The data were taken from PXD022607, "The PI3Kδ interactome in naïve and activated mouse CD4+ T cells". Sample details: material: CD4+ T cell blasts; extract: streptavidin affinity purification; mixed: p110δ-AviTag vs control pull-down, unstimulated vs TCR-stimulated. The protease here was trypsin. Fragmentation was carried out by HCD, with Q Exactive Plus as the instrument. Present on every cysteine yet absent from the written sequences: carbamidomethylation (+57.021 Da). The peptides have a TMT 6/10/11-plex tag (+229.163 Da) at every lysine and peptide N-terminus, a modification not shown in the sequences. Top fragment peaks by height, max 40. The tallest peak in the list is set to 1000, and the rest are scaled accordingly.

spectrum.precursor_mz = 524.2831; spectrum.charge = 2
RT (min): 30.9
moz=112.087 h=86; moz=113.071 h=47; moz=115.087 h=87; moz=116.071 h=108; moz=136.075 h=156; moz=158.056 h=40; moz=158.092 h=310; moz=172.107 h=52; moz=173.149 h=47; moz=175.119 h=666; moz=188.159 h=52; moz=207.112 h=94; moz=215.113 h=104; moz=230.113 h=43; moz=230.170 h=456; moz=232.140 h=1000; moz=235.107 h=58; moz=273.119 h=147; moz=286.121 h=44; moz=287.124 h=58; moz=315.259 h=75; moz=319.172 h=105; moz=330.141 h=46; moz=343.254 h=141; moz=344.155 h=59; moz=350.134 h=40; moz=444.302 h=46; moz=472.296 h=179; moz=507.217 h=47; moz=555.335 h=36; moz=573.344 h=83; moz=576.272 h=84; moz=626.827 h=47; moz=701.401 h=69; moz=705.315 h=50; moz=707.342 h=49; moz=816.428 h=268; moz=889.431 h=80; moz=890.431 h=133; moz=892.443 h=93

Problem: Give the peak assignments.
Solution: 175.119 (y1 +R) | 232.140 (y2 +G) | 319.172 (y3 +S) | 576.272 (y6 +GEA) | 705.315 (y7 +E) | 343.254 (b1 +L) | 472.296 (b2 +E) | 816.428 (b6) | 158.092 (y1-NH3) | 215.113 (y2-NH3) | 344.155 (y7-H2O²⁺) | 315.259 (a1) | 444.302 (a2) | 112.087 (Imm-R-NH3) | 230.170 (intact tag)

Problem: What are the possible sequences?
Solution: LEGEASGR 98%

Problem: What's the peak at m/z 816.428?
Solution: mz=816.428; ion=b6; description=the first 6 residues (LEGEAS), charge 1+